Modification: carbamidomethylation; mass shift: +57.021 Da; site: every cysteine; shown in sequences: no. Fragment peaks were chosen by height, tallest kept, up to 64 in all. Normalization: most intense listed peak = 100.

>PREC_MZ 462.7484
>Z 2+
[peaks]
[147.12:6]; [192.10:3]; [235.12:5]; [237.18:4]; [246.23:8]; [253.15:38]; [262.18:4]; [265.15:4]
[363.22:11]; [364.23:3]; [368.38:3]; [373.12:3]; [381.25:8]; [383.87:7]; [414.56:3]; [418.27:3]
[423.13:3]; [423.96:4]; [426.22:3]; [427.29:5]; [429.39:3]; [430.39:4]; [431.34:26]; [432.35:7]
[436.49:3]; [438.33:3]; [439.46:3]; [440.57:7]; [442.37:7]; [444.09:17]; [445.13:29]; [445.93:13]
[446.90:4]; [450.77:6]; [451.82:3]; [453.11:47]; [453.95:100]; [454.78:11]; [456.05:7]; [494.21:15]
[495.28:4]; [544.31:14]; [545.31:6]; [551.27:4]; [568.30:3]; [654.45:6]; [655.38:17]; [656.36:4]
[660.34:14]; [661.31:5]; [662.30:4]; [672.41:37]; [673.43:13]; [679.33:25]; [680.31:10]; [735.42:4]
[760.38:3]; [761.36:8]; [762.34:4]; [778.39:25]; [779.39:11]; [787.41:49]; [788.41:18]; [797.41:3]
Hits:
* HDQIGQVK (secure)
Modified residues: none; Chemical formula: C39H65N13O13; Theoretical neutral mass: 923.4825 Da; Precursor mass error: -0.3 ppm; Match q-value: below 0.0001; Order not shown by the fragments: none
Peak annotations: 147.12 is y_1; 235.12 is b_2-H2O; 246.23 is y_2; 253.15 is b_2; 363.22 is b_3-H2O; 381.25 is b_3; 431.34 is y_4; 432.35 is y_4 isotope; 453.95 is precursor-H2O++; 494.21 is b_4; 495.28 is b_4 isotope; 544.31 is y_5; 545.31 is y_5 isotope; 551.27 is b_5; 654.45 is y_6-H2O; 655.38 is y_6-NH3; 656.36 is y_6-NH3 isotope; 672.41 is y_6; 673.43 is y_6 isotope; 679.33 is b_6; 680.31 is b_6 isotope; 760.38 is b_7-H2O; 761.36 is b_7-NH3; 762.34 is b_7-NH3 isotope; 778.39 is b_7; 779.39 is b_7 isotope; 787.41 is y_7; 788.41 is y_7 isotope

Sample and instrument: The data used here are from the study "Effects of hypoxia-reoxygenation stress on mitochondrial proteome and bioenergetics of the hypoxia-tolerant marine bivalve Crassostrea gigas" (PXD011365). organism=Magallana gigas. Sample conditions: material: gill mitochondria; extract: phosphoprotein-enriched mitochondrial proteins. Protease for the digest: trypsin. MS2 resolution: low (0.5 m/z tolerance).